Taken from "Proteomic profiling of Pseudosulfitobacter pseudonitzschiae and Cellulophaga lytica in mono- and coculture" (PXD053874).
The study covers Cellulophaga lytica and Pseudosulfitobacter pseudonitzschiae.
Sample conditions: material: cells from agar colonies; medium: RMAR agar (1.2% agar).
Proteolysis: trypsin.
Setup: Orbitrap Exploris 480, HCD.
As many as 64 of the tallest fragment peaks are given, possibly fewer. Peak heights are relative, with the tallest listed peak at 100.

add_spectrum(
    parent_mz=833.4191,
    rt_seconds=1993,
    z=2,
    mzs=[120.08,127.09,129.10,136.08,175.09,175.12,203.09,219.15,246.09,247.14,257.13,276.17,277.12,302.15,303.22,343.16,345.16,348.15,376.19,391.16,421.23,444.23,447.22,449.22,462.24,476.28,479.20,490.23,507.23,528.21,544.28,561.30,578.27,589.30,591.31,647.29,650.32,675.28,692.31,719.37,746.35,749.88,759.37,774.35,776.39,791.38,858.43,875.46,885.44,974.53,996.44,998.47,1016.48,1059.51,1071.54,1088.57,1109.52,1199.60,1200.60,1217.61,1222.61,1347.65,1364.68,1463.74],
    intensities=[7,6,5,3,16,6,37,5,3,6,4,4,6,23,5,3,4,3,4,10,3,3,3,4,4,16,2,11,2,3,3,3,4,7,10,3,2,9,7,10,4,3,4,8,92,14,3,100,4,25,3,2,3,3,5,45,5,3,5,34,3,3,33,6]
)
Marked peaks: 175.12 = y1 +R | 276.17 = y2 +T | 476.28 = y4 +SL | 591.31 = y5 +D | 719.37 = y6 +Q | 776.39 = y7 +G | 875.46 = y8 +V | 974.53 = y9 +V | 1088.57 = y10 +N | 1217.61 = y11 +E | 1364.68 = y12 +F | 203.09 = b2 +AM | 302.15 = b3 +V | 449.22 = b4 +F | 578.27 = b5 +E | 692.31 = b6 +N | 791.38 = b7 +V | 759.37 = y7-NH3 | 858.43 = y8-NH3 | 1071.54 = y10-NH3 | 1199.60 = y11-H2O | 1200.60 = y11-NH3 | 1347.65 = y12-NH3 | 675.28 = b6-NH3 | 774.35 = b7-NH3 | 175.09 = a2 | 421.23 = a4 | 219.15 = int(VF-CO) | 247.14 = int(VF) | 277.12 = int(FE) | 343.16 = int(ENV) | 376.19 = int(VFE) | 391.16 = int(FEN) | 490.23 = int(VFEN) | 507.23 = int(MVFE) | 120.08 = immonium F
Potential peptides:
  AMVFENVVGQDSLTR - 99%
Modifications: none
Intensity explained: 85%
Bonds covered: 12 of 14
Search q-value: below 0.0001
From protein: PSP1 domain protein (Celly_1415, F0RHX8)
Taxon: Cellulophaga lytica
Residues the ladder does not order: A1-M2, S12-L13
Apparently also in the isolation window: MNVVILDFDDNKSR (2+, m/z 833.42): 246.09 = b2 | 345.16 = b3 | 444.23 = b4 | 996.44 = y8 | 1109.52 = y9 | 1222.61 = y10